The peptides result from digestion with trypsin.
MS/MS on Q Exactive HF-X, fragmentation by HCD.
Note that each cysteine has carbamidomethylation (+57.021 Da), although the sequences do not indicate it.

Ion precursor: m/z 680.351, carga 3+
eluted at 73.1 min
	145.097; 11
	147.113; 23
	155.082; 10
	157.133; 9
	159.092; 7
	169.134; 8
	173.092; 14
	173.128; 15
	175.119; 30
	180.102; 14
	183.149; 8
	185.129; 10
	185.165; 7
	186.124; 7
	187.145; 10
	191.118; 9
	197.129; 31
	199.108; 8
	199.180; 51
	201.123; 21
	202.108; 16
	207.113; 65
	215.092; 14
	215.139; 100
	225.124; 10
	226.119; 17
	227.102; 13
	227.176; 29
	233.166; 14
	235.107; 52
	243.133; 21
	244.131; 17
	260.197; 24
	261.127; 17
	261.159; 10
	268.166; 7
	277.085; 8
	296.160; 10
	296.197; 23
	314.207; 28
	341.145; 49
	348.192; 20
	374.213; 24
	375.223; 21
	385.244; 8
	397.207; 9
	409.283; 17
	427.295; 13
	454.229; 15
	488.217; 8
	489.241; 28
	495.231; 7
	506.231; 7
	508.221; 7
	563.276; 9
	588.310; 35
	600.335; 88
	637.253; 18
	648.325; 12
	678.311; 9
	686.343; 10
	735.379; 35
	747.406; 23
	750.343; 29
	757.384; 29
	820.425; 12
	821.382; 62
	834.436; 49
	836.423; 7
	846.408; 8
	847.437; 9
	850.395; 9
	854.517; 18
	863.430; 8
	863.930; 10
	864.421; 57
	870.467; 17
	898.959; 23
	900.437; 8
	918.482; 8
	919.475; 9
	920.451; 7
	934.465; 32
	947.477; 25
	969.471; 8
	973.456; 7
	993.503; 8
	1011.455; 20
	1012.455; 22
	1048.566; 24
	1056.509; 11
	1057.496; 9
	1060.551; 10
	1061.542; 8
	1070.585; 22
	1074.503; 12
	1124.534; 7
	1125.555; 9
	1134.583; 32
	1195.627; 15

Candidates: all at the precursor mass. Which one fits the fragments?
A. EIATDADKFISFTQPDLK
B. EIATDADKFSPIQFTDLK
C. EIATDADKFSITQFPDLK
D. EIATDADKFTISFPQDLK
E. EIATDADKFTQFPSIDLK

D, sequence EIATDADKFTISFPQDLK.

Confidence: 99%
Peak identities: 147.113 -> y1 | 260.197 -> y2 | 375.223 -> y3 | 600.335 -> y5 | 747.406 -> y6 | 834.436 -> y7 | 1048.566 -> y9 | 1195.627 -> y10 | 863.430 -> y15²⁺ | 898.959 -> y16²⁺ | 243.133 -> b2 | 225.124 -> b2-H2O | 296.160 -> b3-H2O | 397.207 -> b4-H2O | 973.456 -> b9-H2O | 1074.503 -> b10-H2O | 215.139 -> a2 | 341.145 -> internal-PQD | 454.229 -> internal-PQDL | 488.217 -> internal-FPQD | 863.930 -> y15²⁺ 13C
Probable co-eluting peptide: SFLM[Oxidation]EFVDAQR, 2+, precursor 679.82. Ions: 175.119 -> y1 | 235.107 -> b2 | 348.192 -> b3 | 374.213 -> y3 | 489.241 -> y4 | 588.310 -> y5 | 735.379 -> y6 | 864.421 -> y7 | 1011.455 -> y8 | 1124.534 -> y9